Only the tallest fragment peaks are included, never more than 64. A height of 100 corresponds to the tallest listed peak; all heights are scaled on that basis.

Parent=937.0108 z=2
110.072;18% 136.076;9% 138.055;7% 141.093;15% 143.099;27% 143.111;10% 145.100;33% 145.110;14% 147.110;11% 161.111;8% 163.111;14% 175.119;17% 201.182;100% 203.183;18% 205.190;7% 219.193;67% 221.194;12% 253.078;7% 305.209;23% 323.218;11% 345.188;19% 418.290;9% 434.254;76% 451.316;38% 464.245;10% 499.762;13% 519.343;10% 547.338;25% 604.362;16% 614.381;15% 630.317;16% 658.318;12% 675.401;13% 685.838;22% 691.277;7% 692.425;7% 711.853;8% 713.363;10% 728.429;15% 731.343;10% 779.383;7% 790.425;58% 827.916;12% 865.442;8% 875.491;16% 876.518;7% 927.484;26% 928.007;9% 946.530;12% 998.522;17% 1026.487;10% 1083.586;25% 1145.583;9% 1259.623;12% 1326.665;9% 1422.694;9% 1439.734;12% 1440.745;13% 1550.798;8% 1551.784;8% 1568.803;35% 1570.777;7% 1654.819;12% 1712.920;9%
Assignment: (itraq8)-ELGADHAFNYK(itraq8)
Chance of being right: 95%
Explained intensity: 47%
Backbone bonds with an ion: 10 of 10
Observed mass: 1872.007 Da
Assigned peaks:
110.072;18%(immonium H) 136.076;9%(immonium Y) 138.055;7%(n/a) 141.093;15%(n/a) 143.099;27%(n/a) 143.111;10%(n/a) 145.100;33%(n/a) 145.110;14%(n/a) 147.110;11%(n/a) 161.111;8%(n/a) 163.111;14%(n/a) 175.119;17%(n/a) 201.182;100%(n/a) 203.183;18%(n/a) 205.190;7%(n/a) 219.193;67%(n/a) 221.194;12%(n/a) 253.078;7%(n/a) 305.209;23%(cleaved tag) 323.218;11%(n/a) 345.188;19%(n/a) 418.290;9%(n/a) 434.254;76%(b1) 451.316;38%(y1) 464.245;10%(b6^2) 499.762;13%(b7^2) 519.343;10%(a2) 547.338;25%(b2) 604.362;16%(b3) 614.381;15%(y2) 630.317;16%(b9^2) 658.318;12%(n/a) 675.401;13%(b4) 685.838;22%(n/a) 691.277;7%(n/a) 692.425;7%(n/a) 711.853;8%(b10^2) 713.363;10%(n/a) 728.429;15%(y3) 731.343;10%(n/a) 779.383;7%(n/a) 790.425;58%(b5) 827.916;12%(n/a) 865.442;8%(n/a) 875.491;16%(y4) 876.518;7%(n/a) 927.484;26%(b6) 928.007;9%(precursor-H2O^2) 946.530;12%(y5) 998.522;17%(b7) 1026.487;10%(n/a) 1083.586;25%(y6) 1145.583;9%(b8) 1259.623;12%(b9) 1326.665;9%(y9) 1422.694;9%(b10) 1439.734;12%(y10) 1440.745;13%(y10 M+1) 1550.798;8%(n/a) 1551.784;8%(n/a) 1568.803;35%(n/a) 1570.777;7%(n/a) 1654.819;12%(n/a) 1712.920;9%(n/a)

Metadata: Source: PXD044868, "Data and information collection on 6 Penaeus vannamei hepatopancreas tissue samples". The sample is from Penaeus vannamei. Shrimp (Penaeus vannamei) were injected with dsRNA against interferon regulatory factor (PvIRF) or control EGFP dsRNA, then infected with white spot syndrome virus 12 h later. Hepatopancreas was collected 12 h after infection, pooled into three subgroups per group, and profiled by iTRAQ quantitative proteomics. Experimental condition: material: hepatopancreas; treatment: white spot syndrome virus infection; time: 12 h post infection. The digesting enzyme was trypsin. MS instrument: Q Exactive HF.